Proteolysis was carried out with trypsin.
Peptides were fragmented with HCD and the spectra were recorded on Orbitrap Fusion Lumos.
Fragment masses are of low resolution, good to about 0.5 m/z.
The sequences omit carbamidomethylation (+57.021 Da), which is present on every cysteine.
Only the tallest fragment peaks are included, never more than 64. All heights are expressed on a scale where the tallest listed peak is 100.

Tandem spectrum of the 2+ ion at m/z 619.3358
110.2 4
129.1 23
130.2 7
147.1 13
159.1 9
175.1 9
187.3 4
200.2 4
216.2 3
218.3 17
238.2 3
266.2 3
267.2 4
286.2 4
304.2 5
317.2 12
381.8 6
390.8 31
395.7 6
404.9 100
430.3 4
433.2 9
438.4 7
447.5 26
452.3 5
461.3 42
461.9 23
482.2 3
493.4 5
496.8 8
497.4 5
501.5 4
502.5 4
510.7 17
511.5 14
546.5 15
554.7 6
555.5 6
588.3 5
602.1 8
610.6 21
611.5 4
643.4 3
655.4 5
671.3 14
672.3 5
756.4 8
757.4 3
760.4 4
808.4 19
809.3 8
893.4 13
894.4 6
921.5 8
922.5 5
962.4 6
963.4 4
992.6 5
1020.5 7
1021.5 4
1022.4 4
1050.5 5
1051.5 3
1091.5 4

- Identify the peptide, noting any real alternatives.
  ERAGQEHLVAK
Estimated confidence: 0.99
Runners-up: none

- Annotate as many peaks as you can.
  147.1,y1 +K
218.3,y2 +A
317.2,y3 +V
430.3,y4 +L
286.2,b2 +ER
671.3,b6
808.4,b7 +H
404.9,b7 2+
921.5,b8 +L
461.3,b8 2+
1020.5,b9 +V
510.7,b9 2+
1091.5,b10 +A
129.1,y1-H2O
200.2,y2-H2O
643.4,a6
992.6,a9
546.5,b10 2+ or y10-NH3 2+
610.6,prec-H2O 2+
110.2,imm(H)
672.3,b6 M+1
809.3,b7 M+1
922.5,b8 M+1
1021.5,b9 M+1

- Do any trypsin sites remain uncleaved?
  No cut occurred after R2, so the count is 1.

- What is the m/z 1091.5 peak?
  The peak at m/z 1091.5 is assigned to b10, which represents the first 10 residues (ERAGQEHLVA), charge 1+.

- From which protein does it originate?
  Leucine--tRNA ligase (leuS, Q8XBN8), residues 827 to 837.

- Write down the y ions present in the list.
  y1, y2, y3 and y4.